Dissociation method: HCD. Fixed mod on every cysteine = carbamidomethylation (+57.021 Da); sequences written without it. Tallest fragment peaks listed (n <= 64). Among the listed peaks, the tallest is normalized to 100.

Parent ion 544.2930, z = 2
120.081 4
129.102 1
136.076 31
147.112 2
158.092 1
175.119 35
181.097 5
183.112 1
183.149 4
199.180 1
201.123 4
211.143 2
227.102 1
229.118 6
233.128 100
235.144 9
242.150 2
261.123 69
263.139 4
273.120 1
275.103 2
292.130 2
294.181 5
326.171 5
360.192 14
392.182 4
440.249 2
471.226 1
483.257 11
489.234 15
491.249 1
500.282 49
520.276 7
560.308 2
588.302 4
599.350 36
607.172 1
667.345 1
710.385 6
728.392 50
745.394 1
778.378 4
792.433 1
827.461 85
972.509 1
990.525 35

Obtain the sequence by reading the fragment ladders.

Precursor (2+) at m/z 544.2930: neutral mass 1086.571 Da.

Starting from water plus a proton (19.018), the y series reads from the C-terminus:
y1 175.119: +156.101 = R
y 500.282: +325.163 = an open gap
y 599.350: +99.068 = V
y 728.392: +129.042 = E
y 827.461: +99.069 = V
y 990.525: +163.064 = Y
Difference between MH+ and the last y ion: 97.05 = P

With a proton (1.007) as the starting point, the b ladder from the N-terminus reads:
b2 261.123: +260.116 = a gap that fits L/I + M(+15.99), or P + Y (order open)
b3 360.192: +99.069 = V
b4 489.234: +129.042 = E
b5 588.302: +99.068 = V

The steps fix PYVEV<325.163>R, where a mass stands for residues that they leave open.

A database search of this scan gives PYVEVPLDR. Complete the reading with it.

- PLD: calculated 325.164, observed 325.163
Whole peptide: calculated 1086.571 Da, measured 1086.571.

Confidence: 99%
Annotation: y1 at 175.119, y4 at 500.282, y5 at 599.350, y6 at 728.392, y7 at 827.461, y8 at 990.525, b2 at 261.123, b3 at 360.192, b4 at 489.234, b5 at 588.302, y1-NH3 at 158.092, y2-NH3 at 273.120, y4-NH3 at 483.257, y6-H2O at 710.385, y8-H2O at 972.509, b4-H2O at 471.226, b6-H2O at 667.345, a2 at 233.128, a5 at 560.308, int. PL-CO at 183.149, int. VE-CO at 201.123, int. PL at 211.143, int. VE at 229.118, int. YV-CO at 235.144, int. YV at 263.139, int. EVP at 326.171, int. YVE at 392.182, int. YVEV at 491.249, Y immonium at 136.076